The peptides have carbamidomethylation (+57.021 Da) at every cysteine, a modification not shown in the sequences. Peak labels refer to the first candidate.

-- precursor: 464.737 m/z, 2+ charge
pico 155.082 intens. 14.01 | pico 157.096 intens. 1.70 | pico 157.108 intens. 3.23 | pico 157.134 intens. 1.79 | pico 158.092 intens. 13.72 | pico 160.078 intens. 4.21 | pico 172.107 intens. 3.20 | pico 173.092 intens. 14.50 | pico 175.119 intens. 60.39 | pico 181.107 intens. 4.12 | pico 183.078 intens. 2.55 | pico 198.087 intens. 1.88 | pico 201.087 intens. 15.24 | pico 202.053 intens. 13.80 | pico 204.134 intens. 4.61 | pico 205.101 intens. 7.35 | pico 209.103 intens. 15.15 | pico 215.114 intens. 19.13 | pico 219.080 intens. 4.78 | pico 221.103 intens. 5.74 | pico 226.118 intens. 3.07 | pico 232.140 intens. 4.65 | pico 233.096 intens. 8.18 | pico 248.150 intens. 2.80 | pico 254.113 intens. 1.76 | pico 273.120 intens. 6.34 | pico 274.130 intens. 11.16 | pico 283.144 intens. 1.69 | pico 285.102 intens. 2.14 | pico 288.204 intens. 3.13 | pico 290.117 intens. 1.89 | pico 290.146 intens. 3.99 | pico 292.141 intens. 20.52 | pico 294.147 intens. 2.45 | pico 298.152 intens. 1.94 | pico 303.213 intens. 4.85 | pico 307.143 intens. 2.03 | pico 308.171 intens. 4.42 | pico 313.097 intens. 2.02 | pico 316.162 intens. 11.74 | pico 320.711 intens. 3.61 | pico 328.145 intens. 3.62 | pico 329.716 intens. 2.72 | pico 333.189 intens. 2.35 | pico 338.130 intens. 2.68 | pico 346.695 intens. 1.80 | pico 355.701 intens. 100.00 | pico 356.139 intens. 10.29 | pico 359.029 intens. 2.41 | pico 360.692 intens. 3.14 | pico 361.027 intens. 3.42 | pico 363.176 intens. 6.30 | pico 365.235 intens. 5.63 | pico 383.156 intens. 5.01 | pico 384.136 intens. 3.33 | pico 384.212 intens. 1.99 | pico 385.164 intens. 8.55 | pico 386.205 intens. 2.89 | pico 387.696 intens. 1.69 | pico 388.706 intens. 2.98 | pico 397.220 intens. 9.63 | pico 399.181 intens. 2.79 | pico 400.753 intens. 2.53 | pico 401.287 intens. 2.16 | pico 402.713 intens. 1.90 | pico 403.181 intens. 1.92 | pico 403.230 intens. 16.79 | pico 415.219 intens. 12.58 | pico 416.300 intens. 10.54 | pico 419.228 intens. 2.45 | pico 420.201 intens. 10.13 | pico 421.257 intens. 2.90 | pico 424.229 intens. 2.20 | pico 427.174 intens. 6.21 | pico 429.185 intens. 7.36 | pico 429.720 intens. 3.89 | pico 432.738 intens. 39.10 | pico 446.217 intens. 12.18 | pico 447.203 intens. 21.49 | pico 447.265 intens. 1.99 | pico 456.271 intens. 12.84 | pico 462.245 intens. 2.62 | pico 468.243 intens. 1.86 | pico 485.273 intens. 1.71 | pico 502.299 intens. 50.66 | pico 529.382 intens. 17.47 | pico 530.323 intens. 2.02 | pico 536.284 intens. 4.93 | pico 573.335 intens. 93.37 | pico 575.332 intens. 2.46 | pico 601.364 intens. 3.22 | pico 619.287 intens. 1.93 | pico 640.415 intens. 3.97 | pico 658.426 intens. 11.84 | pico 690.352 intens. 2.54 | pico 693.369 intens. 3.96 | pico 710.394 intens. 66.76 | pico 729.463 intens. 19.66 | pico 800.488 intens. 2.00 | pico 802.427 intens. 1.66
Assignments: 175.12 = y1, 290.15 = y2, 403.23 = y3, 502.30 = y4, 573.34 = y5, 710.39 = y6, 355.70 = y6^2+, 219.08 = b2, 356.14 = b3, 427.17 = b4, 157.11 = y1-H2O, 158.09 = y1-NH3, 273.12 = y2-NH3, 386.21 = y3-NH3, 485.27 = y4-NH3, 693.37 = y6-NH3, 346.70 = y6-H2O^2+, 155.08 = b2-CH4SO, 292.14 = b3-CH4SO, 338.13 = b3-H2O, 363.18 = b4-CH4SO, 462.25 = b5-CH4SO, 575.33 = b6-CH4SO, 690.35 = b7-CH4SO, 328.15 = a3, 399.18 = a4, 432.74 = prec-CH4SO^2+, 181.11 = internal-HA-CO, 209.10 = internal-HA, 285.10 = internal-M[Oxidation]H, 308.17 = internal-HAV, 421.26 = internal-HAVI
Candidates, best first:
1. AM[Oxidation]HAVIDR [99%]
Formula: C38H65N13O12S | Matched intensity: 59% | Bonds covered: 6 of 7 | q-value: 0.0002 | Measured neutral mass: 927.459 Da

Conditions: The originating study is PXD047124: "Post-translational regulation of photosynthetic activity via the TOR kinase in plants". Sample species: Nicotiana benthamiana. The sample: material: leaf; treatment: biotin labelling; time: 30 min; extract: streptavidin enrichment of biotinylated proteins. enzyme=trypsin. Fragment spectra were generated by HCD and measured on Q Exactive.